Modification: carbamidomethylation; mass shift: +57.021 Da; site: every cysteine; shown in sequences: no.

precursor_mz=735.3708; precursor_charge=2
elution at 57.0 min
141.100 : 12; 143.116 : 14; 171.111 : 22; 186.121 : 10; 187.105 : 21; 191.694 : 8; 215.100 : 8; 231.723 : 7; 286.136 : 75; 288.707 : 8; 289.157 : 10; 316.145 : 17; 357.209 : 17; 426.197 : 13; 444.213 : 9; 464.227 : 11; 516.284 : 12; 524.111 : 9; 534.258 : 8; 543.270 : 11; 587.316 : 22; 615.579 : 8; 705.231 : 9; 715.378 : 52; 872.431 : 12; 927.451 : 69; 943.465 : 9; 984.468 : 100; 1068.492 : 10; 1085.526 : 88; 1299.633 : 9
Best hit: AVDVTGPDGAAVQGGR
Estimated confidence: confident
Formula: C60H100N20O23
Calculated mass: 1468.7270 Da
Precursor error: +0.0 ppm
Matched intensity: 81%
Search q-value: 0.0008
Peak labels: a2 (143.116), b2 (171.111), int. VD-CO (187.105), int. VD (215.100), b3 (286.136), y3 (289.157), int. DVT (316.145), y10++ (464.227), y5 (516.284), y12-H2O++ (534.258), b6 (543.270), y6 (587.316), y8 (715.378), y10 (927.451), y11 (984.468), y12-NH3 (1068.492), y12 (1085.526), y14 (1299.633)

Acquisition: Experimental condition: organism: Nicotiana benthamiana. Proteins were subjected to digestion with trypsin. For these measurements the instrument was Orbitrap Exploris 480 and fragmentation was done by HCD.